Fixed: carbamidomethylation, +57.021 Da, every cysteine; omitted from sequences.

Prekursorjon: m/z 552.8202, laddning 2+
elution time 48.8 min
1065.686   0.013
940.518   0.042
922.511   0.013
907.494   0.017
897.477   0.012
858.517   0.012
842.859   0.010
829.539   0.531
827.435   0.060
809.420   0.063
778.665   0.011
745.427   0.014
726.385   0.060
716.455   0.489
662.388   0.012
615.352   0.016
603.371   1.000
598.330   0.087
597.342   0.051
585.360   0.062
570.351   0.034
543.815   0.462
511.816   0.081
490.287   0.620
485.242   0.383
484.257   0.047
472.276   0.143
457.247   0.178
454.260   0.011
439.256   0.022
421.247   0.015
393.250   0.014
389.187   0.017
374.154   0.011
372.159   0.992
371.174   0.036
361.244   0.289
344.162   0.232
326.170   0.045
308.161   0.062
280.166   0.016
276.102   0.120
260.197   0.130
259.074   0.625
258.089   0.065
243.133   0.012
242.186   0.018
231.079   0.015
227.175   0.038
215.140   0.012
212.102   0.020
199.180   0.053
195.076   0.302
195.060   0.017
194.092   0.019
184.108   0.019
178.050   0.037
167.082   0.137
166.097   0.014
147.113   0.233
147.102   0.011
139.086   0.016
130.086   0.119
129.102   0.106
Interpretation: QM(+15.99)LLLETLK
Estimated confidence: 99%
Chemical formula: C49H89N11O15S
Theoretical neutral mass: 1103.6260 Da
Explained intensity: 82%
Bond coverage: 7 of 8
Protein: Single-strand DNA endonuclease ASTE1 (ASTE1, Q2TB18)
Protein's organism: Homo sapiens
Measured neutral mass: 1103.626 Da
Residues the ladder does not order: Q1-M2
Matched peaks: y5 603.371, b3-17 372.159, b2-17 259.074, y4 490.287, y7 829.539, y6 716.455, precursor-18^2 543.815, b4-17 485.242, y3 361.244, y1 147.113, y4-18 472.276, y2 260.197, b2 276.102, y1-17 130.086, y1-18 129.102, b5-17 598.330, b2-18 258.089, y5-18 585.360, b6-18 726.385, b7-18 827.435, int. LL-28 199.180, b5-18 597.342, b4-18 484.257, b8-18 940.518, int. LL 227.175, b3-18 371.174, b2-64 212.102, y2-18 242.186, b3 389.187, b5 615.352, int. TL 215.140, int. LE 243.133

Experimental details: The sample originates from Homo sapiens. Digested with trypsin. Fragmented using HCD.